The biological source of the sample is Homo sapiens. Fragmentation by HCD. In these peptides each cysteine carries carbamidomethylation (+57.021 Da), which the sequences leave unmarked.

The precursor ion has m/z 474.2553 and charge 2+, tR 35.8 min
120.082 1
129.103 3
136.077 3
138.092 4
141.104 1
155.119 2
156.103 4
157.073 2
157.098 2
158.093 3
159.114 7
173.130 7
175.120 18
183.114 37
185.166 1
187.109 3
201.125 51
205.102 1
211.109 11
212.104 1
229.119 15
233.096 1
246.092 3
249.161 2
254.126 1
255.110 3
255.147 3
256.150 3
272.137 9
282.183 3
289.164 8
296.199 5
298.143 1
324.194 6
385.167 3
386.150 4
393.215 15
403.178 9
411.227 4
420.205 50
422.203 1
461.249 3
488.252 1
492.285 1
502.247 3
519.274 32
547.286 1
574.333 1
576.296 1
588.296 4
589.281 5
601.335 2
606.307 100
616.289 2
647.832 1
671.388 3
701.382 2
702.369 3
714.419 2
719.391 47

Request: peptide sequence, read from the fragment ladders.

The neutral mass of the precursor (m/z 474.2553, 2+) is 946.496 Da.

y series from the C-terminal end, starting value H2O + H+ (19.018):
y1 175.120: +156.102 = R
y2 289.164: +114.044 = N
y3 420.205: +131.041 = M
y4 519.274: +99.069 = V
y5 606.307: +87.033 = S
y6 719.391: +113.084 = L/I
MH+ minus the last y ion: 228.11 = a gap, perhaps D + L/I, or E + V, or M + P

The steps fix [gap 228.11]LSVMNR, where a mass stands for residues that they leave open. L stands for leucine or isoleucine, which have the same mass.

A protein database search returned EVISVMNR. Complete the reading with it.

228.11 = EV (calculated 228.111)
Whole peptide: calculated 946.491 Da, measured 946.496.

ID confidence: 0.99
Peak identities: 158.093 y1-NH3, 159.114 int(SV-CO), 175.120 y1, 187.109 int(SV), 201.125 a2, 211.109 b2-H2O, 229.119 b2, 246.092 int(MN), 272.137 y2-NH3, 289.164 y2, 324.194 b3-H2O, 403.178 y3-NH3, 411.227 b4-H2O, 420.205 y3, 502.247 y4-NH3, 519.274 y4, 588.296 y5-H2O, 589.281 y5-NH3, 606.307 y5, 701.382 y6-H2O, 702.369 y6-NH3, 719.391 y6